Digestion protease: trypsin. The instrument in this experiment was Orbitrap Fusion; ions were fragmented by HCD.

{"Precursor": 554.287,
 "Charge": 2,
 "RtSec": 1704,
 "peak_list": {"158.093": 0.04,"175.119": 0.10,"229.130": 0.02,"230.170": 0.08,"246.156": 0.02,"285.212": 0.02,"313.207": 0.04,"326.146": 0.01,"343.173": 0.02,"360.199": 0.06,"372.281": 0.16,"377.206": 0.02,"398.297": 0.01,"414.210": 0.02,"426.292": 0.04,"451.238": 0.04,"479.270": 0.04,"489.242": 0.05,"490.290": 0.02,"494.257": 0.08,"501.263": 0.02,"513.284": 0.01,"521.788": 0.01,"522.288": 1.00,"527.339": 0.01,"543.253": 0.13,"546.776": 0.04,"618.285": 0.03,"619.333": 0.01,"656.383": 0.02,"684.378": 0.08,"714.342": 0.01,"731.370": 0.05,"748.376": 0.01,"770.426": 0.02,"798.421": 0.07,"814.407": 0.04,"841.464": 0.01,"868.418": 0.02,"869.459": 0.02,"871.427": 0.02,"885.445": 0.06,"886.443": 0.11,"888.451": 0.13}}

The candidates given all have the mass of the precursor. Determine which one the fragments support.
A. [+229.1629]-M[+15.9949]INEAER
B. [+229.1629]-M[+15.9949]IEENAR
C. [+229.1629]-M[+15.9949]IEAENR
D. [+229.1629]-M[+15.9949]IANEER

B fits best. b and y ion matches: 5 for A, 10 for B, 7 for C and 5 for D.

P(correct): 0.99
Peak assignments: 522.288 precursor-64^2, 175.119 y1, 230.170 intact tag, 684.378 b4-64, 798.421 b5-64, 360.199 y3, 731.370 y6, 489.242 y4, 426.292 b2-64, 158.093 y1-17, 618.285 y5, 229.130 y2-17, 343.173 y3-17, 869.459 b6-64, 377.206 b1, 246.156 y2, 490.290 b2, 714.342 y6-17, 748.376 b4, 619.333 b3